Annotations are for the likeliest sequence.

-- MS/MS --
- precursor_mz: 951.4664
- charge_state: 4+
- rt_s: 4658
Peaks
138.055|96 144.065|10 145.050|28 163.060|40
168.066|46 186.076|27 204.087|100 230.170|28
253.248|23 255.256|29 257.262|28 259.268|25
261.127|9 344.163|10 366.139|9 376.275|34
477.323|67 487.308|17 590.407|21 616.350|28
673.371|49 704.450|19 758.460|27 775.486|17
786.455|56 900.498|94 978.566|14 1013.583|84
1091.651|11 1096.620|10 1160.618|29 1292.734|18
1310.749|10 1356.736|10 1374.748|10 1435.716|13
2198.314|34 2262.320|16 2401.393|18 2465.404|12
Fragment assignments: 138.055 [HexNAc fragment]; 144.065 [HexNAc fragment]; 168.066 [HexNAc-2H2O]; 186.076 [HexNAc-H2O]; 204.087 [HexNAc]; 230.170 [whole tag]; 261.127 [internal LM[Oxidation]]; 366.139 [HexHexNAc]; 376.275 [y1]; 477.323 [y2]; 487.308 [b3]; 590.407 [y3]; 616.350 [b4]; 673.371 [b5]; 704.450 [y4]; 758.460 [y5-NH3]; 775.486 [y5]; 786.455 [b6]; 900.498 [b7]; 1013.583 [b8]; 1096.620 [b9-CH4SO]; 1160.618 [b9]; 1310.749 [b11-CH4SO]; 1356.736 [b11-H2O]; 1374.748 [b11]; 2262.320 [Y0]; 2465.404 [Y1]
Putative IDs: {"[TMT6plex]-SGLEGLNLM[Oxidation]LTLAN[Glycan:HexNAc2Hex7]ITK[TMT6plex]": "90%"}
Modifications: a TMT 6/10/11-plex tag on the N-terminus, oxidation on M9, an N-glycan of composition HexNAc2Hex7 on N14 and a TMT 6/10/11-plex tag on K17; Elemental formula: C152[13C]8H274N24[15N]2O75S; Calculated monoisotopic mass: 3801.8356 Da; Precursor mass error: +0.2 ppm; Explained intensity: 76%; Protein's organism: Pisum sativum

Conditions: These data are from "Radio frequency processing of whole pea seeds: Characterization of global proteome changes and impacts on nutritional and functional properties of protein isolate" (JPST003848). The sample under study is from Lathyrus oleraceus subsp. oleraceus. Sample conditions: material: seed protein isolate. Digestion enzyme: trypsin. For these measurements the instrument was Q Exactive.